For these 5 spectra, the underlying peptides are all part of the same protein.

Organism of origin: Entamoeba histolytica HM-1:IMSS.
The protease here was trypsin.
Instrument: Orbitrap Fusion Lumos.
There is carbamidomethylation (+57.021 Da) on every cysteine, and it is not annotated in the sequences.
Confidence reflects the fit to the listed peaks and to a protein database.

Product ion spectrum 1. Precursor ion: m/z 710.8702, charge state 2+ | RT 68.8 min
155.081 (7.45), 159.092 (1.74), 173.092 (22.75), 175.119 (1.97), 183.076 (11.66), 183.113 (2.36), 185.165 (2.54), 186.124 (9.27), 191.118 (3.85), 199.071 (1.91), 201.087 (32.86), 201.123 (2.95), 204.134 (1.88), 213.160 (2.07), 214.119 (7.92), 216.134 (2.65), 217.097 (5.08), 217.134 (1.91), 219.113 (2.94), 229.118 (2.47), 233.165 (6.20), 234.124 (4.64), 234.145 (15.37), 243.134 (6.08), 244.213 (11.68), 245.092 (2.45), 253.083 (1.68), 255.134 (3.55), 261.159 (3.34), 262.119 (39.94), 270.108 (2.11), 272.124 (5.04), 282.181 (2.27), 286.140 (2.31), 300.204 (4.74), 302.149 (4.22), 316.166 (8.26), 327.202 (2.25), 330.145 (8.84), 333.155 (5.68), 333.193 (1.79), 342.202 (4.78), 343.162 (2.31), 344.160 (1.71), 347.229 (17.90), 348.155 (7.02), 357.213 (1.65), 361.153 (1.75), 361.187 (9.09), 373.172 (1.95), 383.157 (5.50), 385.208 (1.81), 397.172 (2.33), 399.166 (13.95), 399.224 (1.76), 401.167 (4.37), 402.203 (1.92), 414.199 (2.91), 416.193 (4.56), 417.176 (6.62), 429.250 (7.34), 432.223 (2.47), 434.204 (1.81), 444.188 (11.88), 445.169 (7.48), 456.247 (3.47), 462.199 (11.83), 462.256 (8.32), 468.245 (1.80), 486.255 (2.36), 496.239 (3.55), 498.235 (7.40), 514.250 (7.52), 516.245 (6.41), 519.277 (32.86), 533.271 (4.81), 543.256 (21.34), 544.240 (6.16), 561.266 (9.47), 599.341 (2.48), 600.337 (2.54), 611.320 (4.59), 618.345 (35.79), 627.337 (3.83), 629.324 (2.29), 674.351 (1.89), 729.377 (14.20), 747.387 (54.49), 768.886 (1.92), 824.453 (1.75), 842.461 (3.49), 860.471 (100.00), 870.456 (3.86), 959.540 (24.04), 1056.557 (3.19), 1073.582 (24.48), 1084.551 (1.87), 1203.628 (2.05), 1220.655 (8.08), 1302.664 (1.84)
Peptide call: EAFNVIEVGDLSK (99%)
Ion assignments: 860.47 (y8), 747.39 (y7), 262.12 (int. FN), 618.35 (y6), 201.09 (b2), 519.28 (y5), 1073.58 (y10), 959.54 (y9), 173.09 (a2), 543.26 (b5-H2O), 347.23 (y3), 234.15 (y2), 729.38 (y7-H2O), 444.19 (b4-H2O), 462.20 (b4), 183.08 (b2-H2O), 561.27 (b5), 186.12 (int. NV-CO), 361.19 (int. FNV), 330.15 (b3-H2O), 462.26 (y4), 1220.66 (y11), 214.12 (int. NV), 445.17 (b4-NH3), 348.16 (b3), 544.24 (b5-NH3), 243.13 (int. IE), 333.16 (int. AFN), 272.12 (int. VGD), 533.27 (a5), 342.20 (int. VIE), 234.12 (int. FN-CO), 401.17 (int. EVGD), 191.12 (int. AF-CO), 842.46 (y8-H2O), 456.25 (int. NVIE), 1056.56 (y10-NH3), 201.12 (int. LS), 219.11 (int. AF), 216.13 (y2-H2O), 185.17 (int. VI-CO), 600.34 (y6-H2O), 229.12 (int. EV), 432.22 (int. AFNV), 183.11 (int. LS-H2O), 286.14 (int. EVG), 327.20 (int. NVI), 213.16 (int. VI), 1203.63 (y11-NH3), 373.17 (int. GDLS), 674.35 (b6), 385.21 (int. VGDL), 434.20 (a4), 399.22 (int. IEVG)

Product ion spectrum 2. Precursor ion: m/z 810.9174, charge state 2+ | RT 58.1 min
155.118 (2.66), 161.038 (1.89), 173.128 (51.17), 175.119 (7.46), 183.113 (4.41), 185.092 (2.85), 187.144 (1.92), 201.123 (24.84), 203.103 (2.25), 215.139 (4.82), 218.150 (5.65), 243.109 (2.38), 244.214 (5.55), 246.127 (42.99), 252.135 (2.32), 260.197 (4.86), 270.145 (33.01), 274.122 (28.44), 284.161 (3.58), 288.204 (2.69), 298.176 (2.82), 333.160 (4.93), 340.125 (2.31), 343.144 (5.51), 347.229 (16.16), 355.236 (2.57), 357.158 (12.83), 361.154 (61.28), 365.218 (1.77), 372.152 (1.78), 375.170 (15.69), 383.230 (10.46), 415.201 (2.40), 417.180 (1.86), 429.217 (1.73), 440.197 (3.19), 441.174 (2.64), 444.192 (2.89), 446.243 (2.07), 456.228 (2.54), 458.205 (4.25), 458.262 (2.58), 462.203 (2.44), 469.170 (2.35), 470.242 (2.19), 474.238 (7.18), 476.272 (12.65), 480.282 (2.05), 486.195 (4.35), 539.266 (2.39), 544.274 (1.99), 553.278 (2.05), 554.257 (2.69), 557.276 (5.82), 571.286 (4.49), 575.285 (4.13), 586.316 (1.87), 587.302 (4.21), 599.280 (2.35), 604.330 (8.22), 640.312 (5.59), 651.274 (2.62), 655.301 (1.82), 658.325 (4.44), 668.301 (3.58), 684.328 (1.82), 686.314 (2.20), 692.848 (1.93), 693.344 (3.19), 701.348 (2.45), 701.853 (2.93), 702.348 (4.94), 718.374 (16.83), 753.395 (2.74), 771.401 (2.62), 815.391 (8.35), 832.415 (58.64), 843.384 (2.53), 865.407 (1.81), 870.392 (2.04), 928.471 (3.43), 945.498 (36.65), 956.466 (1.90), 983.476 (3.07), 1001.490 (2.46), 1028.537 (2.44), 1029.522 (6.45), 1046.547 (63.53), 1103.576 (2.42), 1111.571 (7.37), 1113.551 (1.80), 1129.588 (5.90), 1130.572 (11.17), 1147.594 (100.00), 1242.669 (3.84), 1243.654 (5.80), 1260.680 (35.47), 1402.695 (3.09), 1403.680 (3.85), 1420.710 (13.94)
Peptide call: SLCLTTLNNQESIK (99%)
Ion assignments: 1147.59 (y10), 1046.55 (y9), 361.15 (b3), 832.42 (y7), 173.13 (a2), 246.13 (int. LC-CO), 945.50 (y8), 1260.68 (y11), 274.12 (int. LC), 201.12 (b2), 718.37 (y6), 347.23 (y3), 375.17 (int. CLT), 1420.71 (y12), 357.16 (int. CLT-H2O), 476.27 (y4), 1130.57 (y10-NH3), 815.39 (y7-NH3), 604.33 (y5), 474.24 (b4), 1029.52 (y9-NH3), 1129.59 (y10-H2O), 557.28 (b5-H2O), 1243.65 (y11-NH3), 343.14 (b3-H2O), 702.35 (y12-NH3++), 333.16 (a3), 260.20 (y2), 215.14 (int. LT), 658.33 (b6-H2O), 183.11 (b2-H2O), 486.20 (int. NNQE), 587.30 (y5-NH3), 575.29 (b5), 1403.68 (y12-NH3), 1242.67 (y11-H2O), 928.47 (y8-NH3), 1402.70 (y12-H2O), 701.85 (y12-H2O++), 185.09 (int. TT-H2O), 771.40 (b7-H2O), 458.26 (y4-H2O), 456.23 (b4-H2O), 701.35 (y6-NH3), 1028.54 (y9-H2O), 243.11 (int. NQ), 203.10 (int. TT), 446.24 (a4), 187.14 (int. LT-CO), 586.32 (y5-H2O), 372.15 (int. NQE)

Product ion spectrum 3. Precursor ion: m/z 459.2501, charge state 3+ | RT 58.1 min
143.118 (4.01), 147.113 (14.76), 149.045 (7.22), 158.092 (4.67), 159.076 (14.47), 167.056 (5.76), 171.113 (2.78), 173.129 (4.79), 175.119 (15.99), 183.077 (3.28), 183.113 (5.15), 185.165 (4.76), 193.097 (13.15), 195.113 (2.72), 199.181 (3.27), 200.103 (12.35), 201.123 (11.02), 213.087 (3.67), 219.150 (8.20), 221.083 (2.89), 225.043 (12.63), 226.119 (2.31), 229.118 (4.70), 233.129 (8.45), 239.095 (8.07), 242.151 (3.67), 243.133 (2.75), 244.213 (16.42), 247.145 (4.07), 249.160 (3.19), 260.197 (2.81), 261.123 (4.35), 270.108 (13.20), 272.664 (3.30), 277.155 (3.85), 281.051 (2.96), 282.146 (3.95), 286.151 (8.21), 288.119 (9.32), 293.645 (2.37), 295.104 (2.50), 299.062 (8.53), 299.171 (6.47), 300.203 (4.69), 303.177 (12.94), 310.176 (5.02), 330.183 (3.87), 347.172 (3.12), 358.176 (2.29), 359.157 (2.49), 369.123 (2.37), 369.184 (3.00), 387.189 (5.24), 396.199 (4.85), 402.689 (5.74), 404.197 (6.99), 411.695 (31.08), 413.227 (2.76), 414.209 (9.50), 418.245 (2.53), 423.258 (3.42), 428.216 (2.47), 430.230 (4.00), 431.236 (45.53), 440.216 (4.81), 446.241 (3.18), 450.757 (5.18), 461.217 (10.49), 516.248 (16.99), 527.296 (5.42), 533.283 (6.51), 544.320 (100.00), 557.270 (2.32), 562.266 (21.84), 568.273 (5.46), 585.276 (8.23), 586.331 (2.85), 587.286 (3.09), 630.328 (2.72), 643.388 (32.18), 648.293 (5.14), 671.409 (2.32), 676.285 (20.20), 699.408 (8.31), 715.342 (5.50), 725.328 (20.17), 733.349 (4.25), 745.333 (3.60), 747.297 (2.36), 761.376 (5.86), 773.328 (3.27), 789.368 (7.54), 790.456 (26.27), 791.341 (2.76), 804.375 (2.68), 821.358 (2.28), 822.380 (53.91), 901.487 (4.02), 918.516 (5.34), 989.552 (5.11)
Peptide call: GTEVAQFVIQQR (99%)
Ion assignments: 544.32 (y4), 431.24 (y3), 643.39 (y5), 790.46 (y6), 175.12 (y1), 159.08 (b2), 270.11 (b3-H2O), 303.18 (y2), 414.21 (y3-NH3), 288.12 (b3), 286.15 (y2-NH3), 299.17 (int. VAQ), 715.34 (b7-H2O), 568.27 (b6-H2O), 527.30 (y4-NH3), 918.52 (y7), 387.19 (b4), 989.55 (y8), 440.22 (b5-H2O), 158.09 (y1-NH3), 733.35 (b7), 901.49 (y7-NH3), 272.66 (y4++), 446.24 (int. VAQF), 347.17 (int. AQF), 413.23 (y3-H2O), 428.22 (int. EVAQ)

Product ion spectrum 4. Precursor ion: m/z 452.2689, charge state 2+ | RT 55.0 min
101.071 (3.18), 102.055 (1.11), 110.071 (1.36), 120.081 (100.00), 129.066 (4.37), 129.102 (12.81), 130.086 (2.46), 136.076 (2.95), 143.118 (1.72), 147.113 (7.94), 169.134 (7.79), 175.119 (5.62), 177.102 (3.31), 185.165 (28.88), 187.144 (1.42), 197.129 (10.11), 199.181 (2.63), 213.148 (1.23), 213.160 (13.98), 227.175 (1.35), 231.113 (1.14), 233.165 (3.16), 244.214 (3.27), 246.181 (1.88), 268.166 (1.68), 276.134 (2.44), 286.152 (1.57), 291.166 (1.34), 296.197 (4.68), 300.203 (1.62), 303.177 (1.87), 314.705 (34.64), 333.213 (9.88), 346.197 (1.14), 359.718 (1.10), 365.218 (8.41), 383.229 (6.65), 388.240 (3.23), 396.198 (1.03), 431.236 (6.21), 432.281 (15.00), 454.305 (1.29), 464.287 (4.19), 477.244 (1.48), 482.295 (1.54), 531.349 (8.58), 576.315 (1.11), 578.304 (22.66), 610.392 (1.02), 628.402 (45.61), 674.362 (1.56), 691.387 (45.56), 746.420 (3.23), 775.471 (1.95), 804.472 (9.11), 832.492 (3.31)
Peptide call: AGFPVVSVK (99%)
Ion assignments: 120.08 (imm(F)), 628.40 (y6), 314.71 (y6++), 432.28 (y4), 129.10 (y1-H2O), 197.13 (int. PV), 333.21 (y3), 531.35 (y5), 147.11 (y1), 169.13 (int. PV-CO), 383.23 (int. PVVS), 296.20 (int. PVV), 129.07 (b2), 832.49 (y8), 388.24 (y7++), 101.07 (a2), 130.09 (y1-NH3), 276.13 (b3), 775.47 (y7), 246.18 (y2), 482.30 (int. PVVSV), 610.39 (y6-H2O)

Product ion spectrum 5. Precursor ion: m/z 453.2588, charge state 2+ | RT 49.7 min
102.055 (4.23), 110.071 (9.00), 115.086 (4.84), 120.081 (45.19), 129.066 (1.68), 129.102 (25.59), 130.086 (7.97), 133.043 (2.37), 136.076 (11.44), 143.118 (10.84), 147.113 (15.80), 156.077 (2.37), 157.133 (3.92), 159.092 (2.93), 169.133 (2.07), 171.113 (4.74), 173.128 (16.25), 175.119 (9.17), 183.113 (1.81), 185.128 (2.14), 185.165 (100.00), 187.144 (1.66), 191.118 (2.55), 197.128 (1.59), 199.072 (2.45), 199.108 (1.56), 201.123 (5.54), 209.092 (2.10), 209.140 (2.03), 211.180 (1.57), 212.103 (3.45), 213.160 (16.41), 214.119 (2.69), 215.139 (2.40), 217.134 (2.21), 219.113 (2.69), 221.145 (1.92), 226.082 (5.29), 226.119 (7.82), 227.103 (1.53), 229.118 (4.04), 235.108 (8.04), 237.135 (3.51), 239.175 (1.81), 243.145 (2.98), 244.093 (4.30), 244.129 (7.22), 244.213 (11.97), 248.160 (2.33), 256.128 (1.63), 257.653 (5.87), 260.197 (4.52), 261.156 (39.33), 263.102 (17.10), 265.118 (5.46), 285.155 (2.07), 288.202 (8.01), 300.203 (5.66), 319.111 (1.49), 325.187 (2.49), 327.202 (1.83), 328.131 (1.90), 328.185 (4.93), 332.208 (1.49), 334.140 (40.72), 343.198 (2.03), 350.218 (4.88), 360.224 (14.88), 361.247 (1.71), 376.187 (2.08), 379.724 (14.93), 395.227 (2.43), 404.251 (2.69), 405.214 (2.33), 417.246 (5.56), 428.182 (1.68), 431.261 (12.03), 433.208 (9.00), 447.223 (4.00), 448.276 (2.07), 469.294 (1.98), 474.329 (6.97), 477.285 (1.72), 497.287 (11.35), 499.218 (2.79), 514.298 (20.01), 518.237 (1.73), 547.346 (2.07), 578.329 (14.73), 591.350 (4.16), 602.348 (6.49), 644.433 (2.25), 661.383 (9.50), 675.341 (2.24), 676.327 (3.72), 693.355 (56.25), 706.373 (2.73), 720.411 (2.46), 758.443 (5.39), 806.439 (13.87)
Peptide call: VIDFAVNK (99%)
Ion assignments: 185.17 (a2), 693.36 (y6), 120.08 (imm(F)), 334.14 (int. DFA), 261.16 (y2), 129.10 (y1-H2O), 263.10 (int. DF), 213.16 (b2), 147.11 (y1), 360.22 (y3), 578.33 (y5), 806.44 (y7), 431.26 (y4), 143.12 (int. AV-CO), 433.21 (int. DFAV), 235.11 (int. DF-CO), 130.09 (y1-NH3), 244.13 (y2-NH3), 201.12 (int. ID-CO), 328.19 (b3), 171.11 (int. AV), 229.12 (int. ID), 447.22 (int. IDFA), 676.33 (y6-NH3), 243.15 (y2-H2O), 219.11 (int. FA), 214.12 (int. VN), 191.12 (int. FA-CO), 675.34 (y6-H2O), 376.19 (int. IDF), 285.16 (int. AVN), 343.20 (y3-NH3)

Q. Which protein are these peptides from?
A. Aminopeptidase (EHI_008380, C4M0L4).

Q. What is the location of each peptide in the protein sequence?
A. AGFPVVSVK (445-453), GTEVAQFVIQQR (592-603), SLCLTTLNNQESIK (631-644), EAFNVIEVGDLSK (645-657), VIDFAVNK (714-721).

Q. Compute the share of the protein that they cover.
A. Residue count: 56 covered of 827 total (7%).